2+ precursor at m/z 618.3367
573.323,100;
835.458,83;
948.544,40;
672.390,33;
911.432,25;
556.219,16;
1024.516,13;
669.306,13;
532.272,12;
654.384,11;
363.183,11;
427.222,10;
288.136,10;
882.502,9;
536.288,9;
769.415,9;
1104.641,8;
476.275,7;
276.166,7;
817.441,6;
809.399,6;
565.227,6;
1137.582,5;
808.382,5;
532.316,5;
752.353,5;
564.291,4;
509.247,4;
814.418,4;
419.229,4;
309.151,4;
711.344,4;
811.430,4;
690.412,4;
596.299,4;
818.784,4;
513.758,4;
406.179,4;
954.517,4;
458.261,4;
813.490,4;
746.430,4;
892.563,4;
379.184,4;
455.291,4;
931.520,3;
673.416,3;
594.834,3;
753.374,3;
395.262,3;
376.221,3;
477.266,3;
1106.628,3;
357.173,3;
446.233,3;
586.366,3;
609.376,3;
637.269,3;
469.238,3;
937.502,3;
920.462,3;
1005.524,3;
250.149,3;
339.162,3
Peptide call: MGVIYVPLTDK
Conf.: firm
Formula: C57H94N12O16S
Theoretical neutral mass: 1234.6631 Da
Mass error: -3.5 ppm
Intensity explained: 57%
Backbone bonds with an ion: 7 of 10
Source protein: Protein-L-isoaspartate(D-aspartate) O-methyltransferase (PCMT1, P22061)
Measured neutral mass: 1234.659 Da
Fragment assignments: y5+ = 573.323 | y7+ = 835.458 | y8+ = 948.544 | y6+ = 672.390 | y6-H2O+ = 654.384 | y3+ = 363.183 | internal PLTD = 427.222 | b3+ = 288.136 | a5+ = 536.288 | y10+ = 1104.641 | y4+ = 476.275 | y7-H2O+ = 817.441 | b5+ = 564.291 | y4-H2O+ = 458.261 | y8-NH3+ = 931.520

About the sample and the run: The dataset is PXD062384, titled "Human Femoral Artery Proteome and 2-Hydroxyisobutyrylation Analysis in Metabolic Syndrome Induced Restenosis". The sample analysed here came from Homo sapiens. The proteins were cleaved with trypsin. For these measurements the instrument was timsTOF Pro. Note that fragments of known charge are reported as if singly charged.